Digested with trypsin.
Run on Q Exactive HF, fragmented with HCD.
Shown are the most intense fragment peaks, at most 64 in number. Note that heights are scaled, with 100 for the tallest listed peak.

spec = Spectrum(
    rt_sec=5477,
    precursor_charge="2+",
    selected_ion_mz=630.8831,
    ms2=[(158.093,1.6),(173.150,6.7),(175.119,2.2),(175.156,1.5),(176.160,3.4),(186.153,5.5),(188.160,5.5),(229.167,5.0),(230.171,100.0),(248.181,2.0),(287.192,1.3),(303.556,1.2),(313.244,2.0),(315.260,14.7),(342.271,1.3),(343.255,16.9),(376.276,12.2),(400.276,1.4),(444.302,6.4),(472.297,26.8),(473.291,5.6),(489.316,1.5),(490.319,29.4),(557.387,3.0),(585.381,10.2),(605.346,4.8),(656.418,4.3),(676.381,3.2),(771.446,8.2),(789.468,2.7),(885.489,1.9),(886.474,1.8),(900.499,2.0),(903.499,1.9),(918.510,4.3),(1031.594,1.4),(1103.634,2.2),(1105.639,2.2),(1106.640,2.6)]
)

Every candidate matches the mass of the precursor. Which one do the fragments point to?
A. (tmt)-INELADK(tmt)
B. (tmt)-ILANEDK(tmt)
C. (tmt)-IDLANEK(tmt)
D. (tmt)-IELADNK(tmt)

Option: D; peptide: (tmt)-IELADNK(tmt). For the b and y ions, the match counts are 4 for A, 4 for B, 4 for C and 12 for D.

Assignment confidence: 99%
Peak assignments: tag ion = 230.171 | y2 = 490.319 | b2 = 472.297 | b1 = 343.255 | a1 = 315.260 | y1 = 376.276 | b3 = 585.381 | b5 = 771.446 | a2 = 444.302 | y2-NH3 = 473.291 | y3 = 605.346 | b4 = 656.418 | y6 = 918.510 | y4 = 676.381 | a3 = 557.387 | y5 = 789.468 | y6-H2O = 900.499 | b6 = 885.489